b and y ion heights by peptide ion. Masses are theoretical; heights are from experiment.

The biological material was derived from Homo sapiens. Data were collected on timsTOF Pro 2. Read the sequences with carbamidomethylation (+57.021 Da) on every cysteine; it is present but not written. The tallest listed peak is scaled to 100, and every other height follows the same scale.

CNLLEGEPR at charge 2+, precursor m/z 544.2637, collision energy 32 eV
175.12 25 (y1) | 272.17 41 (y2) | 275.08 36 (b2) | 388.16 38 (b3) | 458.24 51 (y4) | 587.28 25 (y5) | 700.36 100 (y6) | 813.45 42 (y7) | 816.36 10 (b7) | 927.49 33 (y8)

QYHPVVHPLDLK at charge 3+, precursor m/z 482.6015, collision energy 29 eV
260.20 82 (y2) | 375.22 89 (y3) | 429.19 100 (b3) | 536.29 99 (b9(2+)) | 585.36 74 (y5) | 625.31 57 (b5) | 722.42 80 (y6) | 724.38 35 (b6) | 1017.61 50 (y9)

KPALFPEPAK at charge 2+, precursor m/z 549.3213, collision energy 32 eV
297.19 47 (b3) | 315.20 41 (y3) | 410.28 71 (b4) | 444.25 48 (y4) | 541.30 72 (y5) | 557.34 92 (b5) | 654.40 38 (b6) | 688.37 29 (y6) | 783.44 100 (b7) | 801.45 20 (y7)
872.49 31 (y8) | 951.53 28 (b9) | 969.54 21 (y9)

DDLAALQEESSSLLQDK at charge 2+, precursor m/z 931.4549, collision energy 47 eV
344.15 49 (b3) | 415.18 41 (b4) | 486.22 43 (b5) | 503.28 69 (y4) | 599.30 100 (b6) | 616.37 66 (y5) | 703.40 47 (y6) | 727.36 63 (b7) | 856.40 72 (b8) | 877.46 35 (y8)
1006.51 78 (y9) | 1135.55 74 (y10) | 1263.61 14 (y11) | 1376.69 67 (y12)

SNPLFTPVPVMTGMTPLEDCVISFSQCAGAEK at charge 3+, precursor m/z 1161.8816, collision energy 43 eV
412.22 48 (b4) | 559.29 100 (b5) | 635.28 46 (y6) | 660.34 64 (b6) | 757.39 44 (b7) | 763.34 47 (y7) | 850.37 81 (y8) | 856.46 87 (b8) | 955.93 50 (y17(2+)) | 997.44 32 (y9)
1084.47 44 (y10) | 1183.62 40 (b11) | 1197.56 23 (y11) | 1216.53 57 (y22(2+)) | 1296.63 20 (y12) | 1412.65 49 (y26(2+)) | 1472.73 42 (b14)

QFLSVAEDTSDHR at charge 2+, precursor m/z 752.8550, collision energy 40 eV
276.13 65 (b2) | 312.18 38 (y2) | 389.22 65 (b3) | 427.20 100 (y3) | 476.25 32 (b4) | 575.32 77 (b5) | 615.28 65 (y5) | 646.36 76 (b6) | 730.31 85 (y6) | 775.40 46 (b7)
859.35 52 (y7) | 930.39 90 (y8) | 1029.46 92 (y9) | 1116.49 94 (y10) | 1229.58 74 (y11)

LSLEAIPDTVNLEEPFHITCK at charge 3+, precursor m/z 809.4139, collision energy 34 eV
443.25 68 (b4) | 514.29 42 (b5) | 521.28 70 (y4) | 627.37 11 (b6) | 694.34 51 (y11(2+)) | 724.42 23 (b7) | 743.87 59 (y12(2+)) | 794.40 53 (y13(2+)) | 805.40 65 (y6) | 900.44 100 (y15(2+))
902.46 67 (y7) | 953.48 24 (b17(2+)) | 956.98 92 (y16(2+)) | 992.50 45 (y17(2+)) | 1031.50 34 (y8) | 1057.02 48 (y18(2+)) | 1060.55 30 (b19(2+)) | 1113.56 46 (y19(2+)) | 1140.56 16 (b20(2+)) | 1157.08 48 (y20(2+))
1160.54 50 (y9) | 1387.67 43 (y11)